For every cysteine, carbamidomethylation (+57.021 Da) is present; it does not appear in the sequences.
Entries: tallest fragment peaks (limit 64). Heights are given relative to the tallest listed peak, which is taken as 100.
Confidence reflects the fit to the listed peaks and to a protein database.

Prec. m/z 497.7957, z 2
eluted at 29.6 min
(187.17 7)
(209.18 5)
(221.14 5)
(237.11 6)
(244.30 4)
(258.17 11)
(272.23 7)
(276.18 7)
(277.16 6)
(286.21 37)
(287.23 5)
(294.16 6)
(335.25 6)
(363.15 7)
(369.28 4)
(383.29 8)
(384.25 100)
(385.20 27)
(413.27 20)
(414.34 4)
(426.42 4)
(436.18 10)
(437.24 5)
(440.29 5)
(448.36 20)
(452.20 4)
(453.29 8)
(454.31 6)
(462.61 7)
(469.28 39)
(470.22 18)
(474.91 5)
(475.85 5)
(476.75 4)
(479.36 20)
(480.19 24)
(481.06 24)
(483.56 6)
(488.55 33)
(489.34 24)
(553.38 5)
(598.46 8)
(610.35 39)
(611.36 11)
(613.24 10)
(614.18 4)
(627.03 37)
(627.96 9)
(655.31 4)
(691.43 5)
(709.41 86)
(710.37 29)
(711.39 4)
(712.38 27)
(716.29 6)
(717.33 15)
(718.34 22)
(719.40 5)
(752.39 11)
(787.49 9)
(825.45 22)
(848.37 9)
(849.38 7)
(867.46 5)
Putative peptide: VWVGGLVHK
Reliability: 0.99
Chemical formula: C48H75N13O10
Intensity explained: 33%
Backbone bonds with an ion: 6 of 8
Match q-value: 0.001
Taxon: Chlamydomonas reinhardtii
Observed mass: 993.577 Da
Order not shown by the fragments: G5-L6, V7-H8
Assignments:
(187.17 7) unknown
(209.18 5) unknown
(221.14 5) unknown
(237.11 6) unknown
(244.30 4) unknown
(258.17 11) a2
(272.23 7) unknown
(276.18 7) unknown
(277.16 6) unknown
(286.21 37) b2
(287.23 5) unknown
(294.16 6) unknown
(335.25 6) unknown
(363.15 7) unknown
(369.28 4) unknown
(383.29 8) y3
(384.25 100) unknown
(385.20 27) unknown
(413.27 20) unknown
(414.34 4) unknown
(426.42 4) unknown
(436.18 10) unknown
(437.24 5) unknown
(440.29 5) unknown
(448.36 20) y8++
(452.20 4) unknown
(453.29 8) unknown
(454.31 6) unknown
(462.61 7) unknown
(469.28 39) unknown
(470.22 18) unknown
(474.91 5) unknown
(475.85 5) unknown
(476.75 4) unknown
(479.36 20) y4-NH3
(480.19 24) unknown
(481.06 24) unknown
(483.56 6) unknown
(488.55 33) parent-H2O++
(489.34 24) unknown
(553.38 5) y5
(598.46 8) unknown
(610.35 39) y6
(611.36 11) y6 13C
(613.24 10) unknown
(614.18 4) unknown
(627.03 37) unknown
(627.96 9) unknown
(655.31 4) unknown
(691.43 5) unknown
(709.41 86) y7
(710.37 29) y7 13C
(711.39 4) unknown
(712.38 27) unknown
(716.29 6) unknown
(717.33 15) unknown
(718.34 22) unknown
(719.40 5) unknown
(752.39 11) unknown
(787.49 9) unknown
(825.45 22) unknown
(848.37 9) b8
(849.38 7) unknown
(867.46 5) unknown

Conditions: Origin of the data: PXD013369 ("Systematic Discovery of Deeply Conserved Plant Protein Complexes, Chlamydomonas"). The sample derives from Chlamydomonas reinhardtii. Conditions of this sample: run type: fraction series; material: whole cells; fraction: 50. Digestion was done with trypsin. The fragments were produced by CID. Low-resolution MS/MS; allow 0.5 m/z on fragment masses.